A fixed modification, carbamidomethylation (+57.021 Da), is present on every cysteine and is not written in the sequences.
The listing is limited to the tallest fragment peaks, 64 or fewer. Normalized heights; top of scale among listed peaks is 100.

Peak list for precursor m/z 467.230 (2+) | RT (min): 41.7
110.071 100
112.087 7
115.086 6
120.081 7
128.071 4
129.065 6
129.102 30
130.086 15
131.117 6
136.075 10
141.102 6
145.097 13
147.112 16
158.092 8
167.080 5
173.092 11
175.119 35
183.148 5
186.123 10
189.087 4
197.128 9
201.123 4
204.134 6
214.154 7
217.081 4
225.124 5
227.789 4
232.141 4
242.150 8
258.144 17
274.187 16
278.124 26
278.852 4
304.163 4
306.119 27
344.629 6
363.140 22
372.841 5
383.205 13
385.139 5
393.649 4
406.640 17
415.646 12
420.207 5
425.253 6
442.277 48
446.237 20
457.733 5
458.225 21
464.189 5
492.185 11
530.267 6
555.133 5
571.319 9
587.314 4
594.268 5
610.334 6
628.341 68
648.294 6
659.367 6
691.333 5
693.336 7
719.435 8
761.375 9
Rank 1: AD[-18.0106]HGEPIGR (90%)
Chemical formula: C39H60N14O13
Calculated monoisotopic mass: 932.4464 Da
Intensity explained: 52%
Bonds covered: 6 of 8
From protein: Heat shock protein HSP 90-beta (Hsp90ab1, P11499)
Order not shown by the fragments: A1-D2, P6-I7
Marked peaks: immonium H (110.071), immonium R-NH3 (112.087), y1-NH3 (158.092), y1 (175.119), y2 (232.141), a3 (278.124), b3 (306.119), b4 (363.140), y7++ (383.205), y4-NH3 (425.253), y4 (442.277), precursor-H2O++ (458.225), a5 (464.189), b5 (492.185), y5 (571.319), y6-H2O (610.334), y6 (628.341)

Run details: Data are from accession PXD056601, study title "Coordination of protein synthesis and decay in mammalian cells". The sample comes from Mus musculus. Proteolysis: trypsin. Instrument used: Orbitrap Exploris 480. Fragmentation used: HCD.